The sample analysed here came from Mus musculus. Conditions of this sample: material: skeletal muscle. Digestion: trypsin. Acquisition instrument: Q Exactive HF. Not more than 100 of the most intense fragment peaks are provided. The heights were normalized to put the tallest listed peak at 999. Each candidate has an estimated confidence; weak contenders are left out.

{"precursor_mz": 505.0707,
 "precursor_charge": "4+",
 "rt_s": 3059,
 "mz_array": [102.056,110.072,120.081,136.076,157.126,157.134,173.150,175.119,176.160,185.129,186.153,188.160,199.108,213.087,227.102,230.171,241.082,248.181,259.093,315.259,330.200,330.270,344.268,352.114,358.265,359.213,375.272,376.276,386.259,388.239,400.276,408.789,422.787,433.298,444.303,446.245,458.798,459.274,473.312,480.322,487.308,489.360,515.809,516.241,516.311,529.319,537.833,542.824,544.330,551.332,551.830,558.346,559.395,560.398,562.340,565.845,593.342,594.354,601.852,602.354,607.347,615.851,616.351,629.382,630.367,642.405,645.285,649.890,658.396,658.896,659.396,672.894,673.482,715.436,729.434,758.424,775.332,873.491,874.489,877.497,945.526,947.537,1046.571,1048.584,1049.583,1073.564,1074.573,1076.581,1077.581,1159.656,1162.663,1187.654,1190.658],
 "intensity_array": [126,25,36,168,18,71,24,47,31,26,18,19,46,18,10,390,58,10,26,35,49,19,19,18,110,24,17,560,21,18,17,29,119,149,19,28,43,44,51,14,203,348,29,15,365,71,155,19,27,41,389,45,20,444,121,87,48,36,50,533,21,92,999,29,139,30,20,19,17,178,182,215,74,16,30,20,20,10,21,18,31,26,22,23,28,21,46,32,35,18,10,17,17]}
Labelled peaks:
| m/z | ion |
|---|---|
| 376.276 | y1 +K[+229.1629] |
| 489.360 | y2 +L |
| 560.398 | y3 +A |
| 673.482 | y4 +I |
| 358.265 | b1 +[+229.1629]-K |
| 422.787 | b3^2+ +K[+229.1629]E |
| 487.308 | b4^2+ +E |
| 551.830 | b5^2+ +E |
| 616.351 | b6^2+ +E |
| 672.894 | b7^2+ +L |
| 729.434 | b8^2+ +I |
| 542.824 | b5-H2O^2+ |
| 607.347 | b6-H2O^2+ |
| 330.270 | a1 |
| 157.134 | IA-CO internal |
| 185.129 | IA internal |
| 241.082 | EE-H2O internal |
| 259.093 | EE internal |
| 102.056 | imm E |
| 230.171 | intact tag |
Leading candidate: [+229.1629]-KK[+229.1629]EEEELIALK[+229.1629] (0.90); K[+229.1629]K[+229.1629]EEEELIALK[+229.1629] (0.10)
Precursor mass error: +4.8 ppm